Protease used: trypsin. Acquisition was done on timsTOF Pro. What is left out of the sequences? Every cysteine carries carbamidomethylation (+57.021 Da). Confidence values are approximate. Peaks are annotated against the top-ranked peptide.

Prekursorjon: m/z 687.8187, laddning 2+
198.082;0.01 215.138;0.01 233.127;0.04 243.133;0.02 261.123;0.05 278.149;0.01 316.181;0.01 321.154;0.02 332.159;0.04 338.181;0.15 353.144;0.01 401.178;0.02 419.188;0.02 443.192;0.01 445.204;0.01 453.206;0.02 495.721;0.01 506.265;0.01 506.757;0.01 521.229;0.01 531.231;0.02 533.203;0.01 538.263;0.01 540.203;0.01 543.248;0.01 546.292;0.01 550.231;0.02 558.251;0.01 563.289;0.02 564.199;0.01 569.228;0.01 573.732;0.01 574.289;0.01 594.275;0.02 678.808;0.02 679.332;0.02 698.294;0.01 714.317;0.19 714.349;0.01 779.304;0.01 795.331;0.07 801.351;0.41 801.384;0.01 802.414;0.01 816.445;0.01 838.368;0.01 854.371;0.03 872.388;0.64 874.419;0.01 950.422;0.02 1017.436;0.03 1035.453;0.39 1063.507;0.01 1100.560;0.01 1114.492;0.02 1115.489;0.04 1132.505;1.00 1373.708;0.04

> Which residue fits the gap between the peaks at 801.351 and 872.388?
With a residue mass of 71.037, alanine (A) matches the gap of 71.037.

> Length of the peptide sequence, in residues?
It has 11 residues.

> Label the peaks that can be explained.
a2 215.138, internal PY-CO 233.127, b2 243.133, internal PY 261.123, y2-NH3 321.154, internal PYA 332.159, y2 338.181, y6^2 401.178, internal PYAS 419.188, y3 453.206, internal FNDY 540.203, a5 546.292, y4-NH3 550.231, b5 574.289, prec-H2O^2 678.808, y5 714.317, y6 801.351, y7-H2O 854.371, y7 872.388, y8-H2O 1017.436, y8 1035.453, y9-H2O 1114.492, y9-NH3 1115.489, y9 1132.505

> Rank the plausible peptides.
LEPYASFNDYR (99%)

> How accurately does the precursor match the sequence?
theoretical_mz=687.8199; error=-1.7 ppm.